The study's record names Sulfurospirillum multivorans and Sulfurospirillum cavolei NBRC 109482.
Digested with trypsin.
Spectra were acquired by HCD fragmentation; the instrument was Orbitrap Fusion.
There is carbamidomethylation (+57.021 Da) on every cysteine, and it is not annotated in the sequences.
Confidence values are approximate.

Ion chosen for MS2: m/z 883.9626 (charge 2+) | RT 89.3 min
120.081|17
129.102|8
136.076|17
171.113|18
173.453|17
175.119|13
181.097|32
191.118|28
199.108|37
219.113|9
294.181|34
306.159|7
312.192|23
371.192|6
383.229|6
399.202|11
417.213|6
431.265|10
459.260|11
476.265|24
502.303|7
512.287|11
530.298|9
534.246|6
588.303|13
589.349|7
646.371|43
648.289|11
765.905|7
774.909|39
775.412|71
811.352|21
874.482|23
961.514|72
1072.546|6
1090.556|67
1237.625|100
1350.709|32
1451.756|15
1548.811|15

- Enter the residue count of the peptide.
  16 amino acid residues.

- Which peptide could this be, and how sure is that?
  AFPTLFESVEGLGLMR (confidence 0.99)

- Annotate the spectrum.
  120.081 [imm. F]; 171.113 [int(GL)]; 175.119 [y1]; 181.097 [int(PT-H2O)]; 191.118 [a2]; 199.108 [int(PT)]; 219.113 [b2]; 294.181 [int(PTL-H2O)]; 306.159 [y2]; 312.192 [int(PTL)]; 399.202 [b4-H2O]; 417.213 [b4]; 459.260 [int(FPTL)]; 476.265 [y4]; 502.303 [a5]; 512.287 [b5-H2O]; 530.298 [b5]; 588.303 [int(PTLFE)]; 589.349 [y5]; 646.371 [y6]; 765.905 [y14-H2O++]; 774.909 [y14++]; 775.412 [y7]; 874.482 [y8]; 961.514 [y9]; 1072.546 [y10-H2O]; 1090.556 [y10]; 1237.625 [y11]; 1350.709 [y12]; 1451.756 [y13]; 1548.811 [y14]

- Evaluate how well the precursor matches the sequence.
  Theoretical m/z = 883.9609, thus error = +1.9 ppm.

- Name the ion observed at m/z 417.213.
  m/z 417.213, ion b4, the first 4 residues (AFPT), charge 1+.

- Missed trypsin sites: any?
  It has none.

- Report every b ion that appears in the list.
  b2, b4 and b5.